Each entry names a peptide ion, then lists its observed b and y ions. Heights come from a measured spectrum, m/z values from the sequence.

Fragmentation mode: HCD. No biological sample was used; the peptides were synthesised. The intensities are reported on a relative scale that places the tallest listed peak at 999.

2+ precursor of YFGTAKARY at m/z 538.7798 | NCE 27
182.081 13 y1
304.679 8 y5++
311.139 173 b2
338.182 17 y2
355.203 34 y6++
368.160 64 b3
383.714 362 y7++
409.219 80 y3
448.243 130 b8++
457.248 683 y8++
469.208 25 b4
537.314 131 y4
540.245 12 b5
608.352 203 y5
668.340 4 b6
709.399 121 y6
739.377 5 b7
766.421 999 y7
895.478 9 b8
913.489 146 y8

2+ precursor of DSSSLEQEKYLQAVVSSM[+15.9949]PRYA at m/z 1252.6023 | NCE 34
203.066 211 b2
290.098 63 b3
377.130 344 b4
490.214 365 b5
506.272 930 y4
619.257 482 b6
653.308 177 y5
740.340 339 y6
740.352 339 b13++
747.316 314 b7
814.927 142 y14++
827.372 999 y7
876.358 433 b8
879.448 58 y15++
926.440 787 y8
926.452 787 b17++
943.477 121 y16++
1004.453 106 b9
1007.999 130 y17++
1025.508 416 y9
1096.546 587 y10
1108.057 58 y19++
1151.573 88 y20++
1167.516 526 b10
1195.089 150 y21++
1224.604 545 y11
1280.600 232 b11
1337.688 366 y12
1500.752 245 y13

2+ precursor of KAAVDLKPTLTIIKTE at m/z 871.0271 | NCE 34
148.060 389 y1
200.139 275 b2
249.108 371 y2
271.176 485 b3
370.245 578 b4
377.203 999 y3
485.272 785 b5
508.305 584 y9++
519.321 85 b10++
569.845 136 b11++
598.356 763 b6
726.451 700 b7

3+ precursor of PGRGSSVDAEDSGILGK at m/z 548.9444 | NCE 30
147.113 220 y1
155.081 46 b2
159.113 30 y3++
204.134 338 y2
244.166 42 y5++
271.638 81 b6++
317.218 351 y3
321.172 154 b7++
378.685 999 b8++
414.204 335 b9++
445.235 33 y9++
478.725 217 b10++
487.324 196 y5
536.239 173 b11++
542.268 281 b6
574.356 352 y6
579.755 55 b12++
608.265 84 b13++
641.337 360 b7
689.383 746 y7
721.350 50 b15++
756.363 490 b8
818.425 455 y8
827.401 257 b9
889.463 237 y9
956.443 46 b10
1004.490 292 y10
1215.524 41 b13

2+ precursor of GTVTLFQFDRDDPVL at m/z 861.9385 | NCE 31
132.102 36 y1
159.076 70 b2
231.170 52 y2
258.145 53 b3
328.223 288 y3
359.193 343 b4
472.277 122 b5
583.304 69 b10++
619.345 56 b6
698.331 80 b12++
714.378 155 y6
746.857 72 b13++
796.391 21 b14++
829.405 201 y7
976.473 435 y8
1104.532 509 y9
1165.600 41 b10
1251.600 999 y10
1280.627 49 b11
1364.684 246 y11
1395.654 617 b12
1465.732 179 y12
1591.775 22 b14